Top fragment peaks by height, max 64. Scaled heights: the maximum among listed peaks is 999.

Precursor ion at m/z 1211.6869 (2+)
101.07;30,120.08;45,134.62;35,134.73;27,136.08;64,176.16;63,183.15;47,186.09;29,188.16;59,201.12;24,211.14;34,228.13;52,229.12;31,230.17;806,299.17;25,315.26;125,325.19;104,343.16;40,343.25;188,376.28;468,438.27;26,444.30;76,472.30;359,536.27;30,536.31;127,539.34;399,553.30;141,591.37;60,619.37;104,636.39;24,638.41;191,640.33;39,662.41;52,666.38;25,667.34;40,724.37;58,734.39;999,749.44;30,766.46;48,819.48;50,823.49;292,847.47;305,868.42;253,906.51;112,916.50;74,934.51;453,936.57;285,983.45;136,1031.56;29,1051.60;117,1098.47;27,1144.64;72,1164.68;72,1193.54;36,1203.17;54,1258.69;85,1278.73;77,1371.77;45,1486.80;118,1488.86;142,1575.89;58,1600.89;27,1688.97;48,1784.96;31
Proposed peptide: [+229.1629]-LEFDLSPLNLDIGQVYK[+229.1629]
Confidence: 99%
Elemental formula: C107[13C]8H182N22[15N]2O32
Calculated mass: 2421.3561 Da
Mass error: +1.3 ppm
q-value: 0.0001
Fragment annotation:
101.07	Imm-Q
120.08	Imm-F
136.08	Imm-Y
183.15	int(PL-CO)
186.09	int(GQ)
201.12	int(LS)
211.14	int(PL)
228.13	int(LN)
229.12	int(DL)
230.17	whole tag
299.17	int(IGQ)
315.26	a1
325.19	int(PLN)
343.16	int(NLD)
343.25	b1
376.28	y1
438.27	int(PLNL)
444.30	a2
472.30	b2
539.34	y2
553.30	int(PLNLD)
591.37	a3
619.37	b3
638.41	y3
666.38	int(PLNLDI)
734.39	b4
749.44	y4-NH3
766.46	y4
819.48	a5
823.49	y5
847.47	b5
906.51	a6
916.50	b6-H2O
934.51	b6
936.57	y6
1031.56	b7
1051.60	y7
1144.64	b8
1164.68	y8
1203.17	prec-NH3 2+
1258.69	b9
1278.73	y9
1371.77	b10
1486.80	b11
1488.86	y11
1575.89	y12
1688.97	y13
1784.96	b14

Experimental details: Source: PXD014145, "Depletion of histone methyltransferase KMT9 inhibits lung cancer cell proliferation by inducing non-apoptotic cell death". Species: Homo sapiens. Sample conditions: strain: A549; material: cells; time: 3 days after transfection; medium: DMEM with 10% fetal calf serum; mixed conditions: siControl and siKMT9alpha knock-down, 4 replicates each. Peptides were generated by digestion with trypsin. The spectra come from Q Exactive, and fragmentation was by HCD.